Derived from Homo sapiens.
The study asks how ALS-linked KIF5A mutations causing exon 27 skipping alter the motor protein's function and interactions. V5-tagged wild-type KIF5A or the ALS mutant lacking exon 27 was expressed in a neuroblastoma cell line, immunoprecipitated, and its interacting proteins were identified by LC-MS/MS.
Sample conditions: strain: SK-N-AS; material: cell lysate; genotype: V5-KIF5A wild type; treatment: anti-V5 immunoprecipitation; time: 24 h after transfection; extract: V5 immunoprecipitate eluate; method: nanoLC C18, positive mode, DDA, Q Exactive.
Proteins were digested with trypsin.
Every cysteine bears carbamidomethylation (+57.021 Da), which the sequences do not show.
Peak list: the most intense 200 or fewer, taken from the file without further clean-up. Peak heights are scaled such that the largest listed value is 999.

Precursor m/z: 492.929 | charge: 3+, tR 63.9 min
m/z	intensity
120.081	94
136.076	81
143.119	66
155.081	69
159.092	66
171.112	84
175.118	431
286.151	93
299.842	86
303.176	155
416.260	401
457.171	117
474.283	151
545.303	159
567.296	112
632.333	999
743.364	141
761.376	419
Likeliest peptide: VATMLSLESELQR
How sure: 99%
Not ruled out: none close
Modifications: none
Chemical formula: C62H109N17O22S
Intensity explained: 79%
Bond coverage: 7 of 12
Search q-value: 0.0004
Protein: Kinesin heavy chain isoform 5A (KIF5A, Q12840)
Location: 523-535
Neutral mass: 1475.765 Da
Fragment matches: 143.12 -> a2, 171.11 -> b2, 175.12 -> y1, 286.15 -> y2-NH3, 303.18 -> y2, 416.26 -> y3, 545.30 -> y4, 632.33 -> y5, 743.36 -> y6-H2O, 761.38 -> y6